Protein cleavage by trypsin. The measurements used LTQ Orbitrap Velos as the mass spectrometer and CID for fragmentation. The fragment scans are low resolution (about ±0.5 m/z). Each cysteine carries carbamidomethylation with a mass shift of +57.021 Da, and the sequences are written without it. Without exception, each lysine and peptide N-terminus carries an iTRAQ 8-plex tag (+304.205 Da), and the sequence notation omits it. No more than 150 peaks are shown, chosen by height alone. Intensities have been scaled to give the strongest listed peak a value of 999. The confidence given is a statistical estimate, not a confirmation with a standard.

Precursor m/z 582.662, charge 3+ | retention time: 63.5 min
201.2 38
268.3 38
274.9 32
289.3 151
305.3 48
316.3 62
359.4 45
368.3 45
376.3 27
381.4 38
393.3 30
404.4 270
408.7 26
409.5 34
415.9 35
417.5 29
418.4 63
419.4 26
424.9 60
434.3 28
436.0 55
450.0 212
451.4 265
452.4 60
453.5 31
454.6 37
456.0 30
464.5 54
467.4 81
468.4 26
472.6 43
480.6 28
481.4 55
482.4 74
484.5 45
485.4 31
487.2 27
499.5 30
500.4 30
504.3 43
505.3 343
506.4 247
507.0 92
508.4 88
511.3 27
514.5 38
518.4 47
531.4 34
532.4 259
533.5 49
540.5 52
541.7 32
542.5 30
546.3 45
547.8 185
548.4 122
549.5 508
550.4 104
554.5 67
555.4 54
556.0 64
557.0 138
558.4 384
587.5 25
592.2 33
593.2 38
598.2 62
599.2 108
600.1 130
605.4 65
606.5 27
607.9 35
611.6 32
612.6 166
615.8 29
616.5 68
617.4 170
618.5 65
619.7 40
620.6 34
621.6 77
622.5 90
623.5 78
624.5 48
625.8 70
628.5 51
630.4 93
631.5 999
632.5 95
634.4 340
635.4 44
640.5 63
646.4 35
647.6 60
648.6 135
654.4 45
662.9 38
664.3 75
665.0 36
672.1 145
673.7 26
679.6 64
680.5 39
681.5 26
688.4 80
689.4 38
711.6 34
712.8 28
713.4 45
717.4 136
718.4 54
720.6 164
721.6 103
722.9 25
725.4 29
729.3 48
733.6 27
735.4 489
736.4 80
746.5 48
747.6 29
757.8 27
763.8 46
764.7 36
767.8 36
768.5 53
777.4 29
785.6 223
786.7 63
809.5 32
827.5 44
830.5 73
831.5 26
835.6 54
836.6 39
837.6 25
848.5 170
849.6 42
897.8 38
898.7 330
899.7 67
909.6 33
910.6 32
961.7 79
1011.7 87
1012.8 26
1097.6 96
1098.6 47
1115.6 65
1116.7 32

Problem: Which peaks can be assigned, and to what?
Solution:
ion	m/z
y2	289.3
b1 or y3	404.4
b6²⁺	450.0
y4	505.3
b2	532.4
b2 13C	533.5
y10-H2O²⁺	549.5
b8²⁺	557.0
y10²⁺	558.4
b9-H2O²⁺	612.6
y5-NH3	617.4
y5-NH3 13C	618.5
b3	631.5
b3 13C	632.5
y5	634.4
y5 13C	635.4
y12²⁺ or b10²⁺	672.1
y6-H2O	717.4
b11-H2O²⁺	720.6
y6	735.4
y6 13C	736.4
b5	785.6
y7	848.5
y7 13C	849.6
b6	898.7
b6 13C	899.7
y8	961.7
b7	1011.7
b7 13C	1012.8
y10-H2O	1097.6
y10	1115.6
y10 13C	1116.7

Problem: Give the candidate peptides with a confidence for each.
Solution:
- VQVPGLLTETDNR [high]